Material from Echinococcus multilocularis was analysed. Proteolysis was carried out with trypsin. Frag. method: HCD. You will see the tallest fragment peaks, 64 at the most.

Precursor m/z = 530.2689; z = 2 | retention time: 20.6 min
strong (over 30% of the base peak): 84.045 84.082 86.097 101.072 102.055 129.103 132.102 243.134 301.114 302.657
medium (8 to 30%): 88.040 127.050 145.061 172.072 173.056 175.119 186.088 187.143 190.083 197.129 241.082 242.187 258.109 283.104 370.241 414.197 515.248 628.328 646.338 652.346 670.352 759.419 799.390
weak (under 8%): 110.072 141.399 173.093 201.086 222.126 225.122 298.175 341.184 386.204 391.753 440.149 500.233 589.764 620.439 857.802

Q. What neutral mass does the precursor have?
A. 1058.523 Da; that is (m/z − 1.00728) times 2.

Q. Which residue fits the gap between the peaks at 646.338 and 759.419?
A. The observed gap, 113.081, agrees with the residue mass of leucine or isoleucine (L/I), 113.084.

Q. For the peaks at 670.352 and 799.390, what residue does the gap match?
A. The interval measures 129.038 and matches glutamate (E), residue mass 129.043.

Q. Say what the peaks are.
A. y1 +L (132.102), y5 (646.338), y6 +L (759.419), b2 +DG (173.056), b3 +Q (301.114), b4 +L (414.197), b6 +KQ (670.352), b7 +E (799.390), y2-H2O (243.134), y4-H2O (500.233), y5-H2O (628.328), b3-H2O (283.104), b6-H2O (652.346), a1 (88.040), a2 (145.061), a4 (386.204), int. GQ (186.088), int. LK (242.187), int. QE (258.109), int. QLK (370.241), int. KQEE (515.248), imm(E-H2O) (84.045), imm(K-NH3) (84.082), imm(L/I) (86.097), imm(Q) (101.072), imm(E) (102.055)

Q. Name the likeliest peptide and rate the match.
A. DGQLKQEEL
ID confidence: firm, 99%
Alternative assignments: none

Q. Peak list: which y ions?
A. y1, y5 and y6.

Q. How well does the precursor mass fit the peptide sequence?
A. We calculate m/z 530.2695, so the error is -1.1 ppm.

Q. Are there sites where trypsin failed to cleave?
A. The peptide has 1, after K5.

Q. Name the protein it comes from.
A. Protein disulfide-isomerase (EmuJ_001022300, A0A068YGS7), residues 708 to 716.